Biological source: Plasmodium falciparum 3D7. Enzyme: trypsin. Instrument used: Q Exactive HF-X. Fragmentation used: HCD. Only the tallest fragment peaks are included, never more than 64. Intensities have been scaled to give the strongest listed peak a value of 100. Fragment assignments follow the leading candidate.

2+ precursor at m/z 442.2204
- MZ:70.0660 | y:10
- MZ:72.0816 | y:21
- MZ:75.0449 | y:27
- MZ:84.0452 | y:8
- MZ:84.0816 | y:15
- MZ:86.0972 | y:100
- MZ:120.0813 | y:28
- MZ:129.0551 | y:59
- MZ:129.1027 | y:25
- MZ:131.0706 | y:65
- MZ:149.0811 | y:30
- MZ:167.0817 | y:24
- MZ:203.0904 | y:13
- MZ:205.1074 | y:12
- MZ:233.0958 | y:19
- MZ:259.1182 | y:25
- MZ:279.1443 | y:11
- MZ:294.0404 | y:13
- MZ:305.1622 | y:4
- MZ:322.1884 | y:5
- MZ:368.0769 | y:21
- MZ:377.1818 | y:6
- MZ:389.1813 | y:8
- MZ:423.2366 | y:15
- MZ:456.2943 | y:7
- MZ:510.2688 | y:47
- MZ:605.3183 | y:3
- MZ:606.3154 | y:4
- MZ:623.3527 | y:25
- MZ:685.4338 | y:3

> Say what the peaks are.
imm. E-18 (84.0452), imm. L/I (86.0972), imm. F (120.0813), a2 (233.0958), y2-17 (305.1622), y2 (322.1884), y3 (423.2366), y4 (510.2688), y5-17 (606.3154), y5 (623.3527)

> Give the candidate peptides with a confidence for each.
EMLSTFR
Conf.: high

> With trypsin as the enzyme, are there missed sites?
Zero missed sites.